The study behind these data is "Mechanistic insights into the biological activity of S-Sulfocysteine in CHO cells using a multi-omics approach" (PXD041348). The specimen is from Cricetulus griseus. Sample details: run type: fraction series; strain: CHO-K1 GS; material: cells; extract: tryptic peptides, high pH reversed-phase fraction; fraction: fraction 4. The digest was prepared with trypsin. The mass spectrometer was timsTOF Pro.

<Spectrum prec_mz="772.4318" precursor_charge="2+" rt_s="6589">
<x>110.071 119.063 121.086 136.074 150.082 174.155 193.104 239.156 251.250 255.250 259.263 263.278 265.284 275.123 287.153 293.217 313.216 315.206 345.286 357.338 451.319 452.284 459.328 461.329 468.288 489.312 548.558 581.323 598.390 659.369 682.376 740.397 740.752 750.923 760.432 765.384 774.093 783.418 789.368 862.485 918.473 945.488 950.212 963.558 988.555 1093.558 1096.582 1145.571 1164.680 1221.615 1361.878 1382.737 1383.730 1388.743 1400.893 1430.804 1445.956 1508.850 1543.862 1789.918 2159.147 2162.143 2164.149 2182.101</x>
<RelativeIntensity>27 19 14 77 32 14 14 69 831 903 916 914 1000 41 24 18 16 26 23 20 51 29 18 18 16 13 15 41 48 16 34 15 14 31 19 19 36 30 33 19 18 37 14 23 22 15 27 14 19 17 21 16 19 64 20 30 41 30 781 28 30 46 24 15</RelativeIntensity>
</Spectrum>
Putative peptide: (tmtpro)-FETTYFK(tmtpro) (probable, 90%)
Modified residues: a TMTpro tag on the N-terminus and a TMTpro tag on K7 | Precursor mass error: -5.7 ppm | Share of listed intensity explained: 17% | Bond coverage: 6 of 6 | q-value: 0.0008 | Observed mass: 1542.849 Da | Order not shown by the fragments: none
Annotation: 136.074 Y immonium, 451.319 y1, 452.284 b1, 581.323 b2, 598.390 y2, 682.376 b3, 783.418 b4, 862.485 y4, 963.558 y5, 1093.558 b6, 1543.862 p